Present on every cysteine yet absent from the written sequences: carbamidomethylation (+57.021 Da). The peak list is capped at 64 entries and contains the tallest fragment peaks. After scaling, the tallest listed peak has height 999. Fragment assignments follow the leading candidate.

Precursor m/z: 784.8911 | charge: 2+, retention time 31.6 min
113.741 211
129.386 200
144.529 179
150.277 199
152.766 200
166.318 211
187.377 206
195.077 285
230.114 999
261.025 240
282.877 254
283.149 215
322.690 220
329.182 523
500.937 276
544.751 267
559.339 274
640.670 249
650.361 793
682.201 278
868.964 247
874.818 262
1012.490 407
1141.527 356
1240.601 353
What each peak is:
- y6, 650.361
- y9, 1012.490
- y10, 1141.527
- y11, 1240.601
- b2, 230.114
- b3, 329.182
Proposed sequence: TQVVETTCPPPSPR
ID confidence: 0.90
Modifications: only the fixed ones
Calculated monoisotopic mass: 1567.7664 Da
Precursor mass error: +0.8 ppm
Intensity explained: 43%
Protein match: Kelch domain containing 4 (KLHDC4, A0A671UUZ0)
Residues: 51-64
Organism: Sparus aurata
Observed mass: 1567.768 Da
Order taken from the database: T1-Q2, T6-C8, P9-R14

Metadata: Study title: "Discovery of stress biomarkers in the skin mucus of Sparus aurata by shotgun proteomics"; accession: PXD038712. Sample from Sparus aurata. Experimental condition: material: skin mucus; treatment: hypoxia. The digestion used trypsin. Mass spectrometer used: Q Exactive.